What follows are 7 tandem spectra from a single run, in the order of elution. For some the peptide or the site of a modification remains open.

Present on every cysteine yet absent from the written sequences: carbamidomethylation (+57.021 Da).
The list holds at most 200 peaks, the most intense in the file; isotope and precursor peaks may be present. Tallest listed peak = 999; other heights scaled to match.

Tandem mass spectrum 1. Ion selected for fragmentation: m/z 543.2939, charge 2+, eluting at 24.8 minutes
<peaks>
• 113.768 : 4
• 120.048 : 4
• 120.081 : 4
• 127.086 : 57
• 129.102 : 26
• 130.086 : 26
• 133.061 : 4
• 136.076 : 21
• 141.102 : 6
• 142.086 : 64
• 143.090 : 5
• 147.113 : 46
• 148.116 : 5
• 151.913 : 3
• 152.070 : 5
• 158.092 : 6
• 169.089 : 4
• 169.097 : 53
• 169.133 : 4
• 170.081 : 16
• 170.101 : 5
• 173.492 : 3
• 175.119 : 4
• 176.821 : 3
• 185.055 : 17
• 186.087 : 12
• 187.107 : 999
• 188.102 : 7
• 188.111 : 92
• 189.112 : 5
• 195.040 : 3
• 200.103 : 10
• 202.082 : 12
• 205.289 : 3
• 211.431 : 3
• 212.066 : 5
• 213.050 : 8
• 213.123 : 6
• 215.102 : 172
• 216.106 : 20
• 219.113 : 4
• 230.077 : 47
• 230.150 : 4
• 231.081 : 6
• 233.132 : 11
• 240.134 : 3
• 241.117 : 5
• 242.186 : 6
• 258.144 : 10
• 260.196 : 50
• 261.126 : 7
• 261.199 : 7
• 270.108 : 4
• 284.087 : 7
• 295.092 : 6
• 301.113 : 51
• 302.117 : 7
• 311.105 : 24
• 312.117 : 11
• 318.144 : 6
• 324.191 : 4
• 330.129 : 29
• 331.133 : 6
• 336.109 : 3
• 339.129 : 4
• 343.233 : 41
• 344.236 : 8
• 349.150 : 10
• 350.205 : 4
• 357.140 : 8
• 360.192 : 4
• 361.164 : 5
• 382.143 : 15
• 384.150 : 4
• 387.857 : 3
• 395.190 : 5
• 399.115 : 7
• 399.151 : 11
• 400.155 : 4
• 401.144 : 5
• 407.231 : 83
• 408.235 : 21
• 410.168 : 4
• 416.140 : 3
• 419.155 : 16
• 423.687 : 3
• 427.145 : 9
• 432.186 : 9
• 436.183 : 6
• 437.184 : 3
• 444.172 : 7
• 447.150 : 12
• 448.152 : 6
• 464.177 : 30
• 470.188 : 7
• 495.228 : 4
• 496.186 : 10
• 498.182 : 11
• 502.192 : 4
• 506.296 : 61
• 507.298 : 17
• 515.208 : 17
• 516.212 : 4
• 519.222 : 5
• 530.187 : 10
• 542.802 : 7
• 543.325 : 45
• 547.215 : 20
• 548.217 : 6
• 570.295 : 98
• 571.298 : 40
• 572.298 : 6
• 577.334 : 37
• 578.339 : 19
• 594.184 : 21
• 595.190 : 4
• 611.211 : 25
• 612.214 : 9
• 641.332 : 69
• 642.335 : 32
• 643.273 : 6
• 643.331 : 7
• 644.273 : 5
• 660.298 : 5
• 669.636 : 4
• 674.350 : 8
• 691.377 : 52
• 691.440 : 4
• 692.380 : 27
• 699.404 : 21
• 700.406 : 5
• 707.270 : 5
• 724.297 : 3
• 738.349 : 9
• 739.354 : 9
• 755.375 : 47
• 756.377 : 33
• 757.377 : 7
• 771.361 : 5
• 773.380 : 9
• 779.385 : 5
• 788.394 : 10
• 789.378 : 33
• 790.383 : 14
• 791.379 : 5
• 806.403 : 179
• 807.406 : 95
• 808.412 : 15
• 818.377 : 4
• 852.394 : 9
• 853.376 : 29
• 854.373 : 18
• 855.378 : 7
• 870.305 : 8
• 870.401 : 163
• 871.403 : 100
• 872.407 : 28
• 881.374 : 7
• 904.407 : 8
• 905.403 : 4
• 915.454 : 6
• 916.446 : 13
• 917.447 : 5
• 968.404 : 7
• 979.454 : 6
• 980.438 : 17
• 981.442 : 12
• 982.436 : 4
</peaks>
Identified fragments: no assignments
Top candidate: unknown
Several fragments fit a peptide of similar m/z: DVDNAYM(ox)IK, 2+, precursor 542.75. Ions: y1 (147.113) | b2 (215.102) | y2 (260.196) | b3 (330.129) | y3 (407.231) | b4 (444.172) | b5 (515.208) | y4 (570.295) | y5 (641.332) | y6 (755.375) | y7 (870.401)

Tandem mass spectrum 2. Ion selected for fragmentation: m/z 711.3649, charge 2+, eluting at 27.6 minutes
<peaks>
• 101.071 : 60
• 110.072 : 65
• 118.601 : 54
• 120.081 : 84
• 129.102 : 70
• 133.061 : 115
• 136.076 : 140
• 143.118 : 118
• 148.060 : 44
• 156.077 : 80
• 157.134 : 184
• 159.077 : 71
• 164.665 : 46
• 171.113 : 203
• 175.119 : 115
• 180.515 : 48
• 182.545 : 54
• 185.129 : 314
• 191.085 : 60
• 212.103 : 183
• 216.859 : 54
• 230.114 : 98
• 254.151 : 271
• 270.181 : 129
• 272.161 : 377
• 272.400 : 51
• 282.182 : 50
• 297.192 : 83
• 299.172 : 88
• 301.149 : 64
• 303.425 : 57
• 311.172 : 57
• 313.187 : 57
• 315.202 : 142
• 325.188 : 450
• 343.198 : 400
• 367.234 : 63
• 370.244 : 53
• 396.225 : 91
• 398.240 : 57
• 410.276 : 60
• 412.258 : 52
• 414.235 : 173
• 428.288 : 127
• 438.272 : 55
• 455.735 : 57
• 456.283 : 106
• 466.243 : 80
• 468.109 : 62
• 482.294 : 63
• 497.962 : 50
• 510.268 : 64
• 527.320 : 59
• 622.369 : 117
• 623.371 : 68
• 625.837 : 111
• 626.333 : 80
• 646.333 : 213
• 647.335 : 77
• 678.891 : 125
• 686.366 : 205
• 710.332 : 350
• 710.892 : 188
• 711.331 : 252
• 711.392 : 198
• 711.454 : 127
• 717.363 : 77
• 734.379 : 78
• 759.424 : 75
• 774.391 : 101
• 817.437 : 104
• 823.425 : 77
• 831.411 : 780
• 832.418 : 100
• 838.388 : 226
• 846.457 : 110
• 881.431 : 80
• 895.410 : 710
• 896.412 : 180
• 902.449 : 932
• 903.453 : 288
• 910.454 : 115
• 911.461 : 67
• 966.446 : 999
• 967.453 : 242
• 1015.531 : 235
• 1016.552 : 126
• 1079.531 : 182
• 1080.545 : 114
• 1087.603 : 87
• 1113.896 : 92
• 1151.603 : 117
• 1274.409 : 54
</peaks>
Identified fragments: no assignments
Top candidate: unknown

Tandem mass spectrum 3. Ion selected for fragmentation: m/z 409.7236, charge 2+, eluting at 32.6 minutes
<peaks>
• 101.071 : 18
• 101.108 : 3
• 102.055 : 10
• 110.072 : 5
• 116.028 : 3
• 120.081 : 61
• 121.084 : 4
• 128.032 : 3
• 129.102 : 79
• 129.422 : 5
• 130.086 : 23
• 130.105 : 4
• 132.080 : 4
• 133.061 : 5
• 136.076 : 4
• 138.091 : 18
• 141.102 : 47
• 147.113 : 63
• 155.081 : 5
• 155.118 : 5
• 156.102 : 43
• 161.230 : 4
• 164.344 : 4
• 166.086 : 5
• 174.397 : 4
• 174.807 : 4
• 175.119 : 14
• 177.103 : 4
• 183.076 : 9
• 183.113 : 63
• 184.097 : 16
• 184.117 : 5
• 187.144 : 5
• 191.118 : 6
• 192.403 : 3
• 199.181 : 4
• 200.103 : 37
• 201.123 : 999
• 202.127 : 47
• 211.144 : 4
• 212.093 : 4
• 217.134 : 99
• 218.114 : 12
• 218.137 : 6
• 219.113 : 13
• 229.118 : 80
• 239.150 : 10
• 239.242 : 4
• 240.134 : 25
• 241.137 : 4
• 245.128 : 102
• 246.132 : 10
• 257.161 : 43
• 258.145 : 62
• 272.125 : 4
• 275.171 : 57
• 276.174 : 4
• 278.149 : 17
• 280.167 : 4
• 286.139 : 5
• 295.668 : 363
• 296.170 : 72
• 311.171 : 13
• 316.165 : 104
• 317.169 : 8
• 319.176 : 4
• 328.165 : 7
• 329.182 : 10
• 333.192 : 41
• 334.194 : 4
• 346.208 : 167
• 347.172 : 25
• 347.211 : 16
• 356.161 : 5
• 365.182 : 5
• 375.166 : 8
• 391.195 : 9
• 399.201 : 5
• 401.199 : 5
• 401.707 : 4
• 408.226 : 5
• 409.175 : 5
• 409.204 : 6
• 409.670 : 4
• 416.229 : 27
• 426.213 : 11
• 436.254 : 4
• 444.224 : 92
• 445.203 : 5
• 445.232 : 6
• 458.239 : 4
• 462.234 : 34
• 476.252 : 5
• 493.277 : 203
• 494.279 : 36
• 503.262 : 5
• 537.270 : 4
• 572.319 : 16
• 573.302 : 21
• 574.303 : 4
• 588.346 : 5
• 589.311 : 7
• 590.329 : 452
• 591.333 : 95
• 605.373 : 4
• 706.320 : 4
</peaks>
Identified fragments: y1 (147.113) | y2 (275.171) | y3 (346.208) | y4 (493.277) | y5 (590.329) | y5++ (295.668) | b2 (229.118) | y1-H2O (129.102) | y1-NH3 (130.086) | y2-H2O (257.161) | y2-NH3 (258.145) | y3-NH3 (329.182) | y4-NH3 (476.252) | y5-NH3 (573.302) | a2 (201.123) | internal FA-CO (191.118) | internal AQ (200.103) | internal LP (211.144) | internal PF-CO (217.134) | internal FA (219.113) | internal PF (245.128) | internal PFA (316.165) | internal FAQ (347.172) | internal PFAQ (444.224) | Q immonium (101.071) | K immonium (101.108) | F immonium (120.081) | F immonium M+1 (121.084) | y1-H2O M+1 (130.105) | a2 M+1 (202.127) | internal PF-CO M+1 (218.137) | internal PF M+1 (246.132) | y2 M+1 (276.174) | y5++ M+1 (296.170) | internal PFA M+1 (317.169) | y3 M+1 (347.211) | y4 M+1 (494.279) | y5-NH3 M+1 (574.303) | y5 M+1 (591.333)
Top candidate: DLPFAQK - 0.90

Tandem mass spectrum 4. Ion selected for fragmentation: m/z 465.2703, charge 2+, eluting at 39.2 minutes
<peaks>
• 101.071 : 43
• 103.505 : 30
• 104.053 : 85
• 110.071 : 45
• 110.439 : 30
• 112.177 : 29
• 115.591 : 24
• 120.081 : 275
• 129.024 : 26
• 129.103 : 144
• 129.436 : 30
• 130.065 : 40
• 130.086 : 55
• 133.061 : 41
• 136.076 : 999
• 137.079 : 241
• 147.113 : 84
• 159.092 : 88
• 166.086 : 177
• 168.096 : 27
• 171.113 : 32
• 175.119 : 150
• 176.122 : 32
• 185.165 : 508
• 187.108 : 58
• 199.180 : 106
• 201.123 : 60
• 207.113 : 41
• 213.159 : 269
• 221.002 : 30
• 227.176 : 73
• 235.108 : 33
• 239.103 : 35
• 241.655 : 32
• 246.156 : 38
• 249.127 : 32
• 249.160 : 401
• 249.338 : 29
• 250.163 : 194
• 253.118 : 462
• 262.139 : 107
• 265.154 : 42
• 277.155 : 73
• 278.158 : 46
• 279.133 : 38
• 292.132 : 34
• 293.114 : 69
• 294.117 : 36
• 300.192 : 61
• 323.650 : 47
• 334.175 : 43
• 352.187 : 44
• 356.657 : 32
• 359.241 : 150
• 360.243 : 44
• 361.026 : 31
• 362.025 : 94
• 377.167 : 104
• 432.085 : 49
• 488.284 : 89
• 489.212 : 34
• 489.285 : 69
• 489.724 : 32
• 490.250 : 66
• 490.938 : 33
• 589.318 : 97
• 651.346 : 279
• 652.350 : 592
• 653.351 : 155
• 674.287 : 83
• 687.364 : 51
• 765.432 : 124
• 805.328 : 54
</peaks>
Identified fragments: no assignments
Top candidate: unassigned

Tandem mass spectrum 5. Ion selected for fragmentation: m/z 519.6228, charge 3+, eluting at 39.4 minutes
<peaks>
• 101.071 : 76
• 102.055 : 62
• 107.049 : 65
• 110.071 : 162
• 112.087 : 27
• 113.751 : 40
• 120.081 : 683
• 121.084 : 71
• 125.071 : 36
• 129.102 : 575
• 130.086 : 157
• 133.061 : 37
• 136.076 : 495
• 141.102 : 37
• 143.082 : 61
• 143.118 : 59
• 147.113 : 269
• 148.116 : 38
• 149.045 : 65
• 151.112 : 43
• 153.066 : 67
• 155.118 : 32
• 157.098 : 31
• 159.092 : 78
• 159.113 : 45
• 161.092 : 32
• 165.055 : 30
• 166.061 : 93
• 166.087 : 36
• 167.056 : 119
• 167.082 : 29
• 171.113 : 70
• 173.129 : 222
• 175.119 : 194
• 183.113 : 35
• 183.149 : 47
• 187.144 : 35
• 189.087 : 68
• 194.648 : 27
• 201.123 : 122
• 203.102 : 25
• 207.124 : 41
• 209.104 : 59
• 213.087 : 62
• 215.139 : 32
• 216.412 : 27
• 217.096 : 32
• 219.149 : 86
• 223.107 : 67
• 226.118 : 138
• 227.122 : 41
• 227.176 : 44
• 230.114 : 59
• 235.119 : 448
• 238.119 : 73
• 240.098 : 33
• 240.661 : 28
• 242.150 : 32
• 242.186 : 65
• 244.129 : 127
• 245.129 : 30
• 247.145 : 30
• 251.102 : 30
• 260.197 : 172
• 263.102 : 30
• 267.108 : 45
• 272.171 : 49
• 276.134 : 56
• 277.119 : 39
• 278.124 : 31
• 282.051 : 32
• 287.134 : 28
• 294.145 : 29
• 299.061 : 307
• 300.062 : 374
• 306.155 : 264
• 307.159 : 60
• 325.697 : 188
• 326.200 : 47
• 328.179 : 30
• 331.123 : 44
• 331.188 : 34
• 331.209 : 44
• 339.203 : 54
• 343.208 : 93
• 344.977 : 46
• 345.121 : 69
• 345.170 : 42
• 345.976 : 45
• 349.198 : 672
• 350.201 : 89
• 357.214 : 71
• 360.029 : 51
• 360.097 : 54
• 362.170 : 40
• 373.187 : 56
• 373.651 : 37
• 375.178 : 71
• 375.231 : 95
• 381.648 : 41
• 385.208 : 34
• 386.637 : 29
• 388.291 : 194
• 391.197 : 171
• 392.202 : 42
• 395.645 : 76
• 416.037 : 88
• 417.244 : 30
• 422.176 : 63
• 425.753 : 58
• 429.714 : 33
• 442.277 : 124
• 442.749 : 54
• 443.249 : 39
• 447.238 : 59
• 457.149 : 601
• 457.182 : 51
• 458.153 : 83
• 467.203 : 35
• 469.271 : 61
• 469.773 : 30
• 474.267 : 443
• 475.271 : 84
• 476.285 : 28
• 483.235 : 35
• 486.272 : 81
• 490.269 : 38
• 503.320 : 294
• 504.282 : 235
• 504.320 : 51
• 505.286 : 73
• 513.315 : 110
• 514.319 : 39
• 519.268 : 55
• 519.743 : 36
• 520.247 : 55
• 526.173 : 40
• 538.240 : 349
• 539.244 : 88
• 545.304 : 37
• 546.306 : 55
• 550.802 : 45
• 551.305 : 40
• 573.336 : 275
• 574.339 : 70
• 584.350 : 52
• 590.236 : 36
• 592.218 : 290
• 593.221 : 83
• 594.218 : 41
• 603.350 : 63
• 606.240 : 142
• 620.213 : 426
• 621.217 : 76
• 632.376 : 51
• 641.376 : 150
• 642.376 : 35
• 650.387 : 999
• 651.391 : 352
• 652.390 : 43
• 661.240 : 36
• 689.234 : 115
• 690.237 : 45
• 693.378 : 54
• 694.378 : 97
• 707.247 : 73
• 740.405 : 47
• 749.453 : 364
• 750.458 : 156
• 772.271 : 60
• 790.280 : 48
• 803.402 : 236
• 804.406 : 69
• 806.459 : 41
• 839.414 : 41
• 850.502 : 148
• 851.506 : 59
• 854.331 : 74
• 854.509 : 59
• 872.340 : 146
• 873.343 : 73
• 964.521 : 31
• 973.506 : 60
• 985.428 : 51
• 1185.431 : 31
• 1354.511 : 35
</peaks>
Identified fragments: y1 (175.119) | y2 (272.171) | y3 (343.208) | y4 (442.277) | y5 (513.315) | y6 (584.350) | y7 (641.376) | b7 (803.402) | b9 (973.506) | R-NH3 immonium (112.087) | Y immonium (136.076) | y5 M+1 (514.319) | y7 M+1 (642.376) | b7 M+1 (804.406)
Top candidate: TRPYLGDLGAAVAPR - 0.90

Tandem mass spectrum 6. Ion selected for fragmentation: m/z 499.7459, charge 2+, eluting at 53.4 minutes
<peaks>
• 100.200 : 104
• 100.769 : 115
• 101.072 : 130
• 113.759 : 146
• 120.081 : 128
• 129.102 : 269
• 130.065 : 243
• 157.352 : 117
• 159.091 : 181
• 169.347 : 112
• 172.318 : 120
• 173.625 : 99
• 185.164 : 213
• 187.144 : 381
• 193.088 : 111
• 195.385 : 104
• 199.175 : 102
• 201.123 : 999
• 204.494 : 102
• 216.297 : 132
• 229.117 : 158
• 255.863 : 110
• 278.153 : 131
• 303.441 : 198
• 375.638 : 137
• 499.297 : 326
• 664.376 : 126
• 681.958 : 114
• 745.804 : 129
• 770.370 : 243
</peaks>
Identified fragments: no assignments
Top candidate: unknown

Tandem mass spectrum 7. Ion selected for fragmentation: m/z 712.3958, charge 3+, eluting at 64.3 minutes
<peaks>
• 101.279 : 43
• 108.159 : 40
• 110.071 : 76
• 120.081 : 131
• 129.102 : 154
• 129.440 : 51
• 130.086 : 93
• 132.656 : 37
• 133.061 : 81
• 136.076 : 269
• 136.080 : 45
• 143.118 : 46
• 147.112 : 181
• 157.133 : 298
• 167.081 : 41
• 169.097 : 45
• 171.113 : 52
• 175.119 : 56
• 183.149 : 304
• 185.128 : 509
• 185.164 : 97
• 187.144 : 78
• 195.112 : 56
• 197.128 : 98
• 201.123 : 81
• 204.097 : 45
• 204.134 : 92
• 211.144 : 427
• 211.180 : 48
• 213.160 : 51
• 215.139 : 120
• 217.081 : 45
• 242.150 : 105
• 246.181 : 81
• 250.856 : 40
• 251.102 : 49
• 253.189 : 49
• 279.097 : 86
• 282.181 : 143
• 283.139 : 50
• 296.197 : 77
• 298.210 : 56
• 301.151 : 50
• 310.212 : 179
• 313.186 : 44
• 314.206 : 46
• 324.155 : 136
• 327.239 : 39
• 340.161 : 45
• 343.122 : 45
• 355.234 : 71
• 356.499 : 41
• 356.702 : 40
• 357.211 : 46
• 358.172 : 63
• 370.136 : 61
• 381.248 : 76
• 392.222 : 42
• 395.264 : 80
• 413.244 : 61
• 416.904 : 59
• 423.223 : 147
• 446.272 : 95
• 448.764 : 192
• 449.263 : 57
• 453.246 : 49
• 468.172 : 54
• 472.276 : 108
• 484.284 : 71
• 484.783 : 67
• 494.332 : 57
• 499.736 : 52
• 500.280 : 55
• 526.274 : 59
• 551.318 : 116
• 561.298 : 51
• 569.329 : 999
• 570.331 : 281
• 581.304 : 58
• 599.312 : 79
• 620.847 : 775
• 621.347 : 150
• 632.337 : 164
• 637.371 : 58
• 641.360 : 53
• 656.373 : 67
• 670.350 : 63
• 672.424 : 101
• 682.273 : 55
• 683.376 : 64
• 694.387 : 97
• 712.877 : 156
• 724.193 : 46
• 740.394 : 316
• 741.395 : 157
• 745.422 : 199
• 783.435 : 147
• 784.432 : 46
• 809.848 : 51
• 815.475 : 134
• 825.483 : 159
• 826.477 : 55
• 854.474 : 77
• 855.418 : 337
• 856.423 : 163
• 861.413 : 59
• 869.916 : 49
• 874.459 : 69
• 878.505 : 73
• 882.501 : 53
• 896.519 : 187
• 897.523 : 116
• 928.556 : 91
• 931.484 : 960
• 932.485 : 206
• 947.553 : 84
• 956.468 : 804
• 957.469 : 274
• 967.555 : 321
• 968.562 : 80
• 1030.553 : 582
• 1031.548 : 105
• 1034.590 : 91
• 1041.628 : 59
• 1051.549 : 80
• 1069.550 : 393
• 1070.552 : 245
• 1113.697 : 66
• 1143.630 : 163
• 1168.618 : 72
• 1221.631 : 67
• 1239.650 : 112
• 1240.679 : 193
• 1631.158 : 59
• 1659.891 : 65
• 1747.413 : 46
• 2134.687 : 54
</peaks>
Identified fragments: no assignments
Top candidate: no reliable match

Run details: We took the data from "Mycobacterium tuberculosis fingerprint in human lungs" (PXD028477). The study's record names Homo sapiens and Mycobacterium tuberculosis H37Rv. The enzyme used for digestion was trypsin. Instrument used: Q Exactive HF-X.